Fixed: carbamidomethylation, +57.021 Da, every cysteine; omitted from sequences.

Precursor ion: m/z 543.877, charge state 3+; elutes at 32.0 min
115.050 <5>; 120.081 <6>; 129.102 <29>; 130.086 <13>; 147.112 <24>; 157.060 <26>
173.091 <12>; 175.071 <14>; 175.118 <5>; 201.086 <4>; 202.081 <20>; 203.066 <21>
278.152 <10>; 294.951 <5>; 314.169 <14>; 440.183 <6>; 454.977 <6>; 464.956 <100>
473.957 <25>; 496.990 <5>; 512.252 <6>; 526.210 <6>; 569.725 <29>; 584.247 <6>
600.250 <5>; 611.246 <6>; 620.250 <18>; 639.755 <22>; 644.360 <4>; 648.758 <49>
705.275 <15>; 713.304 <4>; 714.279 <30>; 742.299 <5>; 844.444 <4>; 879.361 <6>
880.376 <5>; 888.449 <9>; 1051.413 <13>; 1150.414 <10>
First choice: SN[Deamidated]MGTSGDHDDSFMK
Confidence in the match: 95%
Other contenders: SNMGTSGDHDDSFMK as its M+1 isotope (confidence 5%)
Modified residues: deamidation on N2 | Chemical formula: C64H96N18O28S2 | Calculated mass: 1628.6083 Da | Matched intensity: 54% | Backbone bonds with an ion: 10 of 14 | Neutral mass: 1628.609 Da | Order not fixed by the main ion series: S1-N2, G7-D8, S12-F13
Annotated peaks (top candidate): 648.758 -> y12++ | 714.279 -> y13++ | 129.102 -> y1-H2O | 569.725 -> y10++ | 147.112 -> y1 | 639.755 -> y12-H2O++ | 203.066 -> b2 | 620.250 -> y11++ | 705.275 -> y13-H2O++ | 175.071 -> a2 | 130.086 -> y1-NH3 | 1051.413 -> y9 | 278.152 -> y2 | 512.252 -> y4 | 440.183 -> y7++ | 120.081 -> imm. F | 879.361 -> y7 | 611.246 -> y11-H2O++ | 526.210 -> y9++ | 742.299 -> y6

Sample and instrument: The sample originates from Homo sapiens. Cleavage enzyme: trypsin. The spectra were recorded with HCD fragmentation.